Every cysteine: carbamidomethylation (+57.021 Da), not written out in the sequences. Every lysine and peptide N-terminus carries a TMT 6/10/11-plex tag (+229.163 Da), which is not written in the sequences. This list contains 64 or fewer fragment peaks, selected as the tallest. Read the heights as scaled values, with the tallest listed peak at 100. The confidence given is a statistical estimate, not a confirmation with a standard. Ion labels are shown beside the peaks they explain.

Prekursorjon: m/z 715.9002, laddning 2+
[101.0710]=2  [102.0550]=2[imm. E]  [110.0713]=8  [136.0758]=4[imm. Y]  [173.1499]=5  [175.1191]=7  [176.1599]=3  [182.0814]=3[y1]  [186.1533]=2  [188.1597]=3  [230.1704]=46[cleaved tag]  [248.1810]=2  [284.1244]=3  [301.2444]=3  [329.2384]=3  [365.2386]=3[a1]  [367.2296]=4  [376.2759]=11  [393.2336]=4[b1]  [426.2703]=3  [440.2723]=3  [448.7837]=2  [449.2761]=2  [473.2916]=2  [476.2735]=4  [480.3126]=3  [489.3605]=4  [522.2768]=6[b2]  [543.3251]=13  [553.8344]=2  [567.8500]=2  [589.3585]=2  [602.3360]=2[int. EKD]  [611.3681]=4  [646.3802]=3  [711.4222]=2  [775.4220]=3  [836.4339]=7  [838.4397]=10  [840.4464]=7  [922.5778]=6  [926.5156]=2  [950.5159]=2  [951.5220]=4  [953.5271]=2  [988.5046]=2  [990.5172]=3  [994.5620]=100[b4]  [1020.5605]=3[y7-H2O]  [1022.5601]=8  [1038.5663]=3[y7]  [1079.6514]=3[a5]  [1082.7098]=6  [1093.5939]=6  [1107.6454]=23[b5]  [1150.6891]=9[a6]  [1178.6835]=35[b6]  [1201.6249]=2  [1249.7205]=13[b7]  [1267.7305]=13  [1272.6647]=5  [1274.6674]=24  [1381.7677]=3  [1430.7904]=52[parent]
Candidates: {"YEKDIAAY": 0.95}
PTMs: only the fixed ones
Elemental formula: C61[13C]8H105N11[15N]2O19
Calculated monoisotopic mass: 1429.7859 Da
Bonds covered: 6 of 7
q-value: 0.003
Stretches of unproven order: K3-D4

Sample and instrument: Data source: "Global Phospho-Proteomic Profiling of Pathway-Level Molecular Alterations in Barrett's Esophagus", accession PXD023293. The specimen is from Homo sapiens. The sample: material: esophageal biopsy; multiplexed: Barrett's esophagus, paired adjacent normal and non-Barrett's control biopsies. The peptides come from proteins digested with trypsin. The instrument in this experiment was Q Exactive HF-X. Fragment m/z values are singly charged equivalents where a charge could be assigned, and as recorded otherwise.